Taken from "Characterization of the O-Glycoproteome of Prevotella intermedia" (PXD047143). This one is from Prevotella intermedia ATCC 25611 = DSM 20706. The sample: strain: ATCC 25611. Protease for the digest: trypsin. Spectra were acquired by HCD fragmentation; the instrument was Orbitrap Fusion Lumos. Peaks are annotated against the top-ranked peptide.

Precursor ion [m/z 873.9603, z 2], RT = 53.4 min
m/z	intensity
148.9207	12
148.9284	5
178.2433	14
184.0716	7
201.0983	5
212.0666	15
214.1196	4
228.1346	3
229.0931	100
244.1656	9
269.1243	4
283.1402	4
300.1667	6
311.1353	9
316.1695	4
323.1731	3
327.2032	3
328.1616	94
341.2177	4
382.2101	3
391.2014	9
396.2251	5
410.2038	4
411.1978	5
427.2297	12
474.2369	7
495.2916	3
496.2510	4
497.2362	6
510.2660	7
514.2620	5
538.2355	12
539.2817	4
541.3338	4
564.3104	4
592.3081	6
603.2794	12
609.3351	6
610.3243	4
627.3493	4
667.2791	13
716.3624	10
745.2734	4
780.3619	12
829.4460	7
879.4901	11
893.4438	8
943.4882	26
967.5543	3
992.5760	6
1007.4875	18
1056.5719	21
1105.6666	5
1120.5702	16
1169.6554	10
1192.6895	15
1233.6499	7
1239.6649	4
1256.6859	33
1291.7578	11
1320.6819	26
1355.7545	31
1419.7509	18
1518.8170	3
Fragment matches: 244.1656 (y2 +PK), 391.2014 (y3 +M[Oxidation]), 538.2355 (y4 +M[Oxidation]), 667.2791 (y5 +E), 780.3619 (y6 +L), 893.4438 (y7 +L), 1007.4875 (y8 +N), 1120.5702 (y9 +I), 1233.6499 (y10 +L), 1320.6819 (y11 +S), 1419.7509 (y12 +V), 1518.8170 (y13 +V), 229.0931 (b2 +NN), 328.1616 (b3 +V), 427.2297 (b4 +V), 514.2620 (b5 +S), 627.3493 (b6 +L), 967.5543 (b9 +INL), 327.2032 (y3-64), 474.2369 (y4-64), 603.2794 (y5-64), 716.3624 (y6-64), 829.4460 (y7-64), 943.4882 (y8-64), 1056.5719 (y9-64), 1169.6554 (y10-64), 1256.6859 (y11-64), 1355.7545 (y12-64), 212.0666 (b2-17), 311.1353 (b3-17), 410.2038 (b4-17), 496.2510 (b5-18), 497.2362 (b5-17), 609.3351 (b6-18), 610.3243 (b6-17), 201.0983 (a2), 300.1667 (a3), 214.1196 (int NV), 228.1346 (int IN), 341.2177 (int LIN)
Matches: {"NNVVSLINLLEM[Oxidation]M[Oxidation]PK": "high, 99%"}
Mods: oxidation on M12 and oxidation on M13 | Elemental formula: C75H131N19O24S2 | Intensity explained: 80% | Residues the ladder does not order: P14-K15